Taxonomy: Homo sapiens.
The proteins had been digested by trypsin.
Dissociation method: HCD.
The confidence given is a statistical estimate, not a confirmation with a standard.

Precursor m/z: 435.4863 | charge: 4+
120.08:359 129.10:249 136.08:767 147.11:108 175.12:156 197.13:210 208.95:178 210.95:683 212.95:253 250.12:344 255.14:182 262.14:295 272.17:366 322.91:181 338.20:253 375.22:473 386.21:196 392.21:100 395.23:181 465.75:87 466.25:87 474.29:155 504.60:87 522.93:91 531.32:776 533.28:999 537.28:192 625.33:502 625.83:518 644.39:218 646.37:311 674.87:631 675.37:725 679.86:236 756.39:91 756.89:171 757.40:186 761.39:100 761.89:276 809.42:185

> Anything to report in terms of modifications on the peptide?
No modification to report.

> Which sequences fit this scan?
INYVFRHYIFNPR, very strong, 99%

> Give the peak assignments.
y4	533.28
imm Y	136.08
y10^2 M+1	675.37
y10^2	674.87
y9^2 M+1	625.83
y9^2	625.33
y2	272.17
imm F	120.08
y5	646.37
y3	386.21
y6	809.42
y2-NH3	255.14
y1	175.12
y11^2	756.39
y11^3	504.60
b7^2 M+1	466.25
b7^2	465.75

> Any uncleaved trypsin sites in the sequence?
Yes, 1; the enzyme did not cut after R6.

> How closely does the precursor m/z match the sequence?
By calculation the m/z is 435.4849, which means an error of +3.3 ppm.

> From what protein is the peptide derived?
UDP-glucose:glycoprotein glucosyltransferase 1 (UGGT1, Q9NYU2), residues 223 to 235.

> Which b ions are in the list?
b7.